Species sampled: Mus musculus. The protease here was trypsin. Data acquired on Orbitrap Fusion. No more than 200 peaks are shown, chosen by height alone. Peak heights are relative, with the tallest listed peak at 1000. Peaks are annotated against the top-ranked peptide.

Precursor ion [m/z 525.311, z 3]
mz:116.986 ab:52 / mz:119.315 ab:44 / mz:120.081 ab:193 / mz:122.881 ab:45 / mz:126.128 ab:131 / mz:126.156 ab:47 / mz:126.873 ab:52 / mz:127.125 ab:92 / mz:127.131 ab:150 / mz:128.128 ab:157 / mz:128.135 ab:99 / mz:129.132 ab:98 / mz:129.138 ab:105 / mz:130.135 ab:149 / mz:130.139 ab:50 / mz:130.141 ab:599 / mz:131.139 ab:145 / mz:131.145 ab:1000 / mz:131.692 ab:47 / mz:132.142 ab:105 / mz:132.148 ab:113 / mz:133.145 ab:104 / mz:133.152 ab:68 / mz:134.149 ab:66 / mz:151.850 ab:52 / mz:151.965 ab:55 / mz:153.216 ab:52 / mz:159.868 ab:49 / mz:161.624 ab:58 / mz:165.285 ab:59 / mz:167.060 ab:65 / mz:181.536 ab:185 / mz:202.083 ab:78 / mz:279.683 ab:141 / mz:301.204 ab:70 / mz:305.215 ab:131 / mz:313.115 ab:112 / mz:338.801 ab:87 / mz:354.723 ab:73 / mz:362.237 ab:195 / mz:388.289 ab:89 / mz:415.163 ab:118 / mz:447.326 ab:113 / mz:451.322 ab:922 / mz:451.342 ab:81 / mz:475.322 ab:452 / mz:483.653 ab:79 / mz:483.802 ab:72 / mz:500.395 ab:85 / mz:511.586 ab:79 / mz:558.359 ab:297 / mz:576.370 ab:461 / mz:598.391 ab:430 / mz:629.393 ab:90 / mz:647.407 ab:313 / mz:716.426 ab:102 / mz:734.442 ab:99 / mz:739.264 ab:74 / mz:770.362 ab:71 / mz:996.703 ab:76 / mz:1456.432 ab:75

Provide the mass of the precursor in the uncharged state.
1572.911 Da [(m/z − 1.00728) × 3].

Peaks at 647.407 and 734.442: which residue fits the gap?
The residue matching the gap of 87.035 is serine (S), residue mass 87.032.

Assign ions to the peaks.
ion	m/z
reporter	131.15
y1	451.32
reporter	130.14
b3	576.37
b2	475.32
y2	598.39
b4	647.41
b3-H2O	558.36
b1	362.24
immonium F	120.08
reporter	128.13
reporter	127.13
reporter	130.14
reporter	131.14
reporter	126.13
whole tag	305.22
a2	447.33
reporter	132.15
reporter	132.14
reporter	129.14
reporter	133.15
b5-H2O	716.43
reporter	128.14
b5	734.44
reporter	129.13
reporter	127.13
b4-H2O	629.39
int. SN	202.08
reporter	133.15
reporter	134.15
reporter	130.14

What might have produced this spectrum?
{"[TMTpro]-GLTASNQFK[TMTpro]": "99%"}

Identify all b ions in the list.
b1, b2, b3, b4 and b5.

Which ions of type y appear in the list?
y1 and y2.